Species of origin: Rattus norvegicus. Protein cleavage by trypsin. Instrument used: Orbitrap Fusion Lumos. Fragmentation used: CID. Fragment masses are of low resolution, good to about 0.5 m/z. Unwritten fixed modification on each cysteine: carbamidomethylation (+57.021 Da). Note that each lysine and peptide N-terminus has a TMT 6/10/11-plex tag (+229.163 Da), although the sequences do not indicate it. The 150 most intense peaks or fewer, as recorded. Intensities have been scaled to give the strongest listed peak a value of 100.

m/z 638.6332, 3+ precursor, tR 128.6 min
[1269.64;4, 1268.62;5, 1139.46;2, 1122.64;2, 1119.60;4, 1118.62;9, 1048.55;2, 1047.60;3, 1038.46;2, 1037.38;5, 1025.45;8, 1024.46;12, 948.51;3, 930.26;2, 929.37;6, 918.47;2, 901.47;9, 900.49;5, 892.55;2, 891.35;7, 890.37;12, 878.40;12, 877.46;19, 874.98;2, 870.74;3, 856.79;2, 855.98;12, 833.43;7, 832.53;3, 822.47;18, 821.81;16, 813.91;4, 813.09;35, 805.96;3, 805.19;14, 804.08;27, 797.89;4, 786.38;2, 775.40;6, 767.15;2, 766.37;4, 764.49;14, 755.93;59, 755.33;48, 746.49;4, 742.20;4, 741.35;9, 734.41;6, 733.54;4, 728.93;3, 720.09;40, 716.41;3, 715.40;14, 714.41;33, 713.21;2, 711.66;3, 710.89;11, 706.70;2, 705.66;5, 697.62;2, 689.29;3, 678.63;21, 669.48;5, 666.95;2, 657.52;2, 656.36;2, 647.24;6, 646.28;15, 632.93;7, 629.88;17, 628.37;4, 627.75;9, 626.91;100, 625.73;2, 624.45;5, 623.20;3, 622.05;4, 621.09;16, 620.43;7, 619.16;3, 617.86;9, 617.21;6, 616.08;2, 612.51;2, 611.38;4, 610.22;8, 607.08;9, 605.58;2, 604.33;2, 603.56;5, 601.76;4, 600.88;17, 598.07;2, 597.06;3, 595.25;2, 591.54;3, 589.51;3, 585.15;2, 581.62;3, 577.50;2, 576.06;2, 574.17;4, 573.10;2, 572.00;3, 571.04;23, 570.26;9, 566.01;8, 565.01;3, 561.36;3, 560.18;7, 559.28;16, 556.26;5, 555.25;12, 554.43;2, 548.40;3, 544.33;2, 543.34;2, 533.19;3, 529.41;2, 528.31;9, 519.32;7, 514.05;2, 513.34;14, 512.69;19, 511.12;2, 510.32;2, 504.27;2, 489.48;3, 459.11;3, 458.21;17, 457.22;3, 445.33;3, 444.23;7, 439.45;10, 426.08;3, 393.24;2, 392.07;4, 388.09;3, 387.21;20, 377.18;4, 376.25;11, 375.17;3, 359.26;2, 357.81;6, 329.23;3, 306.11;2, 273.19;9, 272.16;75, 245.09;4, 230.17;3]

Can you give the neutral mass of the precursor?
1912.878 Da, calculated as (m/z − 1.00728) × 3.

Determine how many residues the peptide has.
A total of 14 residues.

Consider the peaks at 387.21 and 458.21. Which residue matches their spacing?
That is a gap of 71.00, so it matches alanine (A) (residue mass 71.04).

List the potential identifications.
- VQAWYM(+15.99)DESTADPR - high, 99%

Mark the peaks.
y2	272.16
b11-H2O^2	755.33
b10-H2O^2	720.09
b12-H2O^2	813.09
b4	714.41
b9^2	678.63
y3	387.21
b5	877.46
y10^2	600.88
y4	458.21
b12^2	821.81
y5	559.28
y6	646.28
b11^2	764.49
b4+i	715.40
y8	890.37
b6	1024.46
b5+i	878.40
b3	528.31
b7^2	570.26
b6+i	1025.45
y5+i	560.18
y8+i	891.35
y6+i	647.24
y7	775.40
y9	1037.38
b8	1268.62
b8+i	1269.64
b1	329.23
b2	457.22
y4+i	459.11
y9+i	1038.46
b3+i	529.41
b7	1139.46